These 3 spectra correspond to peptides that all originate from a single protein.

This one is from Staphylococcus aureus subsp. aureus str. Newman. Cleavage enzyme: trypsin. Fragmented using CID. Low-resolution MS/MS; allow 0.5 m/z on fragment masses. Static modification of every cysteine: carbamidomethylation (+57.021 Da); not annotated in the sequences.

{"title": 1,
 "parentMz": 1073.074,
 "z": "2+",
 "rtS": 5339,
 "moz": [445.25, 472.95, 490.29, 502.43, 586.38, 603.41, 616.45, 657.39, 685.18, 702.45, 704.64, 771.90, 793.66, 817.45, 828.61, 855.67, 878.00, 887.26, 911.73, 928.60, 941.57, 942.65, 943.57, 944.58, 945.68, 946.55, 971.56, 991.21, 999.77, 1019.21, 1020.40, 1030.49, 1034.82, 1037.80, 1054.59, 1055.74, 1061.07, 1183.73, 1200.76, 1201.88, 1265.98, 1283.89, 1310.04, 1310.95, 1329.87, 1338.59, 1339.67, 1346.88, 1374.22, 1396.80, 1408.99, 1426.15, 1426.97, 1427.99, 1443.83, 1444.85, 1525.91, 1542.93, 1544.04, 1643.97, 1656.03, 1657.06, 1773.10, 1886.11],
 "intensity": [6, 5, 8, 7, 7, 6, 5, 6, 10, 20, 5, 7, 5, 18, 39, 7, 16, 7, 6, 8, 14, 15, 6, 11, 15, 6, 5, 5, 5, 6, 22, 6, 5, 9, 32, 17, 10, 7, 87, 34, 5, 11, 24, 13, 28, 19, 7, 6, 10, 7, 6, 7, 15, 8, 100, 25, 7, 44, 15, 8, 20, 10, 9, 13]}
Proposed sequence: FNEVLVNEPSAKDTVEILK
Reliability: very high, 99%
Annotated peaks: 490.29 b4, 502.43 y4, 586.38 b5-NH3, 603.41 b5, 702.45 b6 or y6, 817.45 y7, 828.61 y15²⁺, 878.00 y16²⁺ or b16-H2O²⁺, 942.65 y17²⁺, 945.68 y8, 946.55 y8 iso1, 1200.76 y11, 1201.88 y11 iso1, 1329.87 y12, 1443.83 y13, 1444.85 y13 iso1, 1525.91 y14-NH3, 1542.93 y14, 1544.04 y14 iso1, 1643.97 b15, 1656.03 y15, 1657.06 y15 iso1, 1773.10 b16, 1886.11 b17

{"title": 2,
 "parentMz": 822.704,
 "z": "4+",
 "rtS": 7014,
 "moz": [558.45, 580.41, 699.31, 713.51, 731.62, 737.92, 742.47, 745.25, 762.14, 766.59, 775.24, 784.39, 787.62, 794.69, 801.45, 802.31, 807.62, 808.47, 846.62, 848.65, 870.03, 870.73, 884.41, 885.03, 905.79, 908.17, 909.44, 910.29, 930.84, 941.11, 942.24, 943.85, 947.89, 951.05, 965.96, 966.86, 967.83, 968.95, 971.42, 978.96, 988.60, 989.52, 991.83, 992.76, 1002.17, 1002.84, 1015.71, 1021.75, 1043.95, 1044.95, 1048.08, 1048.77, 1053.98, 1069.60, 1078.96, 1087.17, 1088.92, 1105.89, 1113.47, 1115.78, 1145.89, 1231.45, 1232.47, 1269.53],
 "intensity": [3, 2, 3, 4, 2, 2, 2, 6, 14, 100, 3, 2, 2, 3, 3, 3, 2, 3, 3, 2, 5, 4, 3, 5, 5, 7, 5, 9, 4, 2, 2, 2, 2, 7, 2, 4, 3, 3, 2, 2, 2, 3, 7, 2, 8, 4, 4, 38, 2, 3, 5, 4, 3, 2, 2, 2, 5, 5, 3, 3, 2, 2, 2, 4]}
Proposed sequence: LLPDKAIDVLDITAAHLSAQSPAVDKVETEK
Reliability: high, 90%
Annotated peaks: 766.59 b15-H2O²⁺

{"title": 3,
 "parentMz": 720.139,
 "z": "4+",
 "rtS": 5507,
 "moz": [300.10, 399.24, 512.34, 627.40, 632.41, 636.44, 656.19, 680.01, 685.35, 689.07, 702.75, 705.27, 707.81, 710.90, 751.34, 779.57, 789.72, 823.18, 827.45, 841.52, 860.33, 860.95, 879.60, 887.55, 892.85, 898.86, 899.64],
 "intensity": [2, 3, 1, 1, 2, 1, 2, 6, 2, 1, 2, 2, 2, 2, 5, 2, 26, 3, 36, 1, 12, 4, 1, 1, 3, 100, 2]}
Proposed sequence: AIDVLDITAAHLSAQSPAVDKVETEKR
Reliability: very high, 99%
Annotated peaks: 300.10 b3, 399.24 b4, 632.41 y17³⁺, 656.19 y18³⁺, 789.72 y22³⁺, 823.18 y15²⁺, 827.45 y23³⁺, 860.33 y24³⁺, 898.86 y25³⁺

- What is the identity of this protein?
  ATP-dependent Clp protease ATP-binding subunit ClpL (clpL, Q99R88).

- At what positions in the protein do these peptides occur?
  FNEVLVNEPSAKDTVEILK (255-273), LLPDKAIDVLDITAAHLSAQSPAVDKVETEK (307-337), AIDVLDITAAHLSAQSPAVDKVETEKR (312-338).

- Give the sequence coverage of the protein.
  The covered part amounts to 51 of 701 residues (7%).